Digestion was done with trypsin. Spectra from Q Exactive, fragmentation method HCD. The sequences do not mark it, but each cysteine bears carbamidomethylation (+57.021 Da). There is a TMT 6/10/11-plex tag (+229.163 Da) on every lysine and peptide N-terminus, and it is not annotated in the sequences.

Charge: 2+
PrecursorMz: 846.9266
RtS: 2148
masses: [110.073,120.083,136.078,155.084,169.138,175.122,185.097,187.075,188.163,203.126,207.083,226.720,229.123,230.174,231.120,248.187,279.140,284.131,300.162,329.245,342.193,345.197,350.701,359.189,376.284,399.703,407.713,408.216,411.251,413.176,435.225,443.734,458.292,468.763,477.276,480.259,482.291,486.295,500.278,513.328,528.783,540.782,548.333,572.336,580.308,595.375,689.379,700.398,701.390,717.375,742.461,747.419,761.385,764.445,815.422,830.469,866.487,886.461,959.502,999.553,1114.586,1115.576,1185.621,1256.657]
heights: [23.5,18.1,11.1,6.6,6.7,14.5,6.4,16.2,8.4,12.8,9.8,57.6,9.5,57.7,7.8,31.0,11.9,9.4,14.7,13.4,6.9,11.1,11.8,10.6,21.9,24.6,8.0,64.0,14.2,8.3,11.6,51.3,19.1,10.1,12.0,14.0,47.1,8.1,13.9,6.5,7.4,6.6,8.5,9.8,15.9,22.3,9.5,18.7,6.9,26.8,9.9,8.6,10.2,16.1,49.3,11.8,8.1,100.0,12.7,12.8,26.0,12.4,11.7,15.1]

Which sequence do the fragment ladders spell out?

The precursor is at m/z 846.9266, its charge is 2+, and its neutral mass is 1691.839 Da.

b series | from N-terminus | start H+ (1.007):
b1 329.245: +328.238 = V with the terminal +229.16
b2 458.292: +129.047 = E
b3 572.336: +114.044 = N
b4 700.398: +128.062 = Q
b5 815.422: +115.024 = D
b6 886.461: +71.039 = A
b7 999.553: +113.092 = L/I
b8 1114.586: +115.033 = D
b9 1185.621: +71.035 = A
b10 1256.657: +71.036 = A
MH+ - H2O - last b ion: 418.18 = a gap, left open

These singly charged ions give only part of the sequence: VENQDALDAA[418.18]. Read L as L or I.

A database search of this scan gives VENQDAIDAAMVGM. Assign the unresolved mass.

Gap 418.18 -> MVGM (418.171)
Total: 1691.806 Da calculated, 1691.839 Da from the precursor.

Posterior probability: 99%
Fragment ions: {"y2": 207.083, "whole tag": 230.174, "int. DAI": 300.162, "b1": 329.245, "int. AMVG": 359.189, "b2": 458.292, "b3": 572.336, "b4": 700.398, "b4 iso1": 701.390, "b5": 815.422, "b6": 886.461, "b7": 999.553, "b8": 1114.586, "b8 iso1": 1115.576, "b9": 1185.621, "b10": 1256.657}